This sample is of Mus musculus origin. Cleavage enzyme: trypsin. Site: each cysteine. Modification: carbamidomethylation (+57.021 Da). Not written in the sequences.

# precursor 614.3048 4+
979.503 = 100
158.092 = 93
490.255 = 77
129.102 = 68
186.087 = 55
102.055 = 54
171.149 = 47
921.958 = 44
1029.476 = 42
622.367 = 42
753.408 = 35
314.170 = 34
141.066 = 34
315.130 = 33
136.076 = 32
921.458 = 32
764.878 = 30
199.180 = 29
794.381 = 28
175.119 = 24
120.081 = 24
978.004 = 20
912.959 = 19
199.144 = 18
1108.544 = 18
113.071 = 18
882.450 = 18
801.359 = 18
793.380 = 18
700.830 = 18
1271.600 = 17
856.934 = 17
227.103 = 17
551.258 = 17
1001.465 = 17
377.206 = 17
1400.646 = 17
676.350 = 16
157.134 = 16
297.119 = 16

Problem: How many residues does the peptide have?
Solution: 21 residues in total.

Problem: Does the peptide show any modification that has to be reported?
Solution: No, none.

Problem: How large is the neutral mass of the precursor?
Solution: Multiplying (m/z − 1.00728) by 4 gives a neutral mass of 2453.190 Da.

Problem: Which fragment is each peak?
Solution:
ion	m/z
y1 +R	175.12
y5	622.37
y6 +M	753.41
y6++	377.21
y7 +E	882.45
y8 +P	979.50
y8++	490.26
y9 +E	1108.54
y10 +Y	1271.60
y11 +E	1400.65
y11++	700.83
y12++ +K	764.88
y14++ +AL	856.93
y15++ +E	921.46
y16++ +I	978.00
b2 +NA	186.09
b3 +E	315.13
b3-H2O	297.12
a2	158.09
int EP	227.10
int AIE	314.17
Imm-E	102.06
Imm-Y	136.08
y15++ 13C	921.96

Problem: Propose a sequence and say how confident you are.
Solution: NAENAIEALKEYEPEMGKVYR
Probability correct: 99%